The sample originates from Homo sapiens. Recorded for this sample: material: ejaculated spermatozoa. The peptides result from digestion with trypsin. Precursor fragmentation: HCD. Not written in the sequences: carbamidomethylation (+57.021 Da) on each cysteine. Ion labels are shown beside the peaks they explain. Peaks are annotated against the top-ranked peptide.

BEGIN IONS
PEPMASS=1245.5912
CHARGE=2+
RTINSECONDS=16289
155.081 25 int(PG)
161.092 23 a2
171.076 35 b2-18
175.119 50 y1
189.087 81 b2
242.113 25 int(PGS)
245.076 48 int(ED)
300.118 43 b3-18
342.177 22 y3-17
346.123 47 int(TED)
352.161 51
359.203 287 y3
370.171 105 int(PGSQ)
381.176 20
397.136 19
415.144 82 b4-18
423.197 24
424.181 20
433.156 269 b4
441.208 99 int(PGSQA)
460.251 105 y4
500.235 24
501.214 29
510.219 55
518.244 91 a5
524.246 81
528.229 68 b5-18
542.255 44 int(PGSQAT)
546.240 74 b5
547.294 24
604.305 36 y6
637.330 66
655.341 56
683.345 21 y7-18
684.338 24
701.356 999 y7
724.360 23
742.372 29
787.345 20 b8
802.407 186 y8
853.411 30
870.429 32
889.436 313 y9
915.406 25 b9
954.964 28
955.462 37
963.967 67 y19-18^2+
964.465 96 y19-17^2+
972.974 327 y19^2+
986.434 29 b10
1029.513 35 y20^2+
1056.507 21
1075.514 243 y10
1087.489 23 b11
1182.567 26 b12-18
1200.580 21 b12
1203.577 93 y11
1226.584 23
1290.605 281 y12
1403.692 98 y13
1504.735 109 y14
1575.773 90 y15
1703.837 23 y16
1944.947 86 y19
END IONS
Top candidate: STEDLPGSQATLSQWSTPGSTPSR
Match confidence: very strong
Modified residues: none
Elemental formula: C104H164N30O41
Explained intensity: 87%
Protein: Protein MENT (MENT, Q9BUN1)
Position in protein: 161-184
Measured neutral mass: 2489.168 Da
Order not shown by the fragments: S1-T2, E3-D4, P6-S8, G19-S20, P22-S23